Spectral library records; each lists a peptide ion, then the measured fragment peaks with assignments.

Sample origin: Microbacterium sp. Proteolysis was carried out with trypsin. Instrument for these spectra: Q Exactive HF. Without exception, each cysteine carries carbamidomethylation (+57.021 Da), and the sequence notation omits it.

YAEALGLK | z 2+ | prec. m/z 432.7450
- 70.07, 808
- 72.08, 599
- 74.06, 113
- 84.05, 187 (E-18 immonium)
- 84.08, 1192 (K-17 immonium)
- 86.10, 2118 (L/I immonium)
- 91.06, 190
- 98.98, 177
- 102.06, 362 (E immonium)
- 110.07, 366
- 119.05, 397
- 120.08, 592
- 127.09, 135
- 129.10, 897 (y1-18)
- 130.09, 188 (y1-17)
- 136.08, 10000 (Y immonium)
- 143.12, 321
- 147.04, 391
- 147.11, 630 (y1)
- 155.08, 129
- 173.09, 120 (int AE-28)
- 175.12, 372
- 201.09, 157 (int AE)
- 207.11, 3528 (a2)
- 212.68, 243
- 235.11, 1113 (b2)
- 242.15, 191 (int ALG)
- 260.20, 306 (y2)
- 272.12, 121 (int AEA)
- 288.20, 111
- 302.15, 120
- 302.52, 117
- 317.22, 837
- 353.18, 169
- 430.30, 316 (y4)
- 442.23, 113
- 501.34, 371 (y5)
- 612.37, 373 (y6-18)
- 630.38, 1299 (y6)
- 701.42, 1005 (y7)
How sure: very strong, 99%

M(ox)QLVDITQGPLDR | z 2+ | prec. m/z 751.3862
- 110.07, 1921
- 120.08, 757
- 129.10, 824
- 136.08, 627
- 158.09, 621 (y1-17)
- 165.07, 6860
- 175.12, 5632 (y1)
- 185.13, 593
- 187.14, 750
- 203.09, 562
- 212.10, 2115 (b2-64)
- 235.12, 672
- 259.07, 2338 (b2-17)
- 272.17, 611
- 276.10, 9613 (b2)
- 290.15, 612 (y2)
- 325.19, 973 (b3-64)
- 389.18, 8218 (b3)
- 473.28, 4817
- 557.31, 2415 (y5)
- 685.36, 648 (y6)
- 734.34, 697
- 786.41, 4282 (y7)
- 899.49, 3255 (y8)
- 1014.52, 10000 (y9)
- 1113.59, 7638 (y10)
- 1226.67, 5967 (y11)
How sure: very strong, 99%

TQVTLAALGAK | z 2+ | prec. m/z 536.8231
- 84.05, 946 (Q-17 immonium)
- 84.08, 586 (K-17 immonium)
- 86.10, 2008 (L/I immonium)
- 88.04, 453
- 101.07, 570 (Q immonium)
- 110.07, 185
- 119.08, 7441
- 120.08, 755
- 129.10, 1181 (y1-18)
- 130.09, 485 (y1-17)
- 136.08, 1743
- 147.11, 1115 (y1)
- 175.12, 333
- 178.05, 197
- 186.09, 347
- 195.08, 2705
- 201.12, 389 (y2-17)
- 202.12, 860 (a2)
- 212.10, 735 (b2-18)
- 213.09, 356 (b2-17)
- 215.14, 437 (int TL)
- 218.15, 353 (y2)
- 230.11, 10000 (b2)
- 233.09, 342
- 248.16, 519
- 250.12, 1766
- 275.17, 1802 (y3)
- 286.18, 350 (int TLA)
- 313.19, 197 (int AALG)
- 329.18, 854 (b3)
- 357.21, 726 (int TLAA)
- 388.26, 1338 (y4)
- 435.19, 184
- 459.29, 1020 (y5)
- 530.33, 1804 (y6)
- 643.41, 1224 (y7)
- 744.46, 3757 (y8)
- 795.42, 790
- 843.53, 4453 (y9)
- 954.56, 357 (y10-17)
How sure: very strong, 99%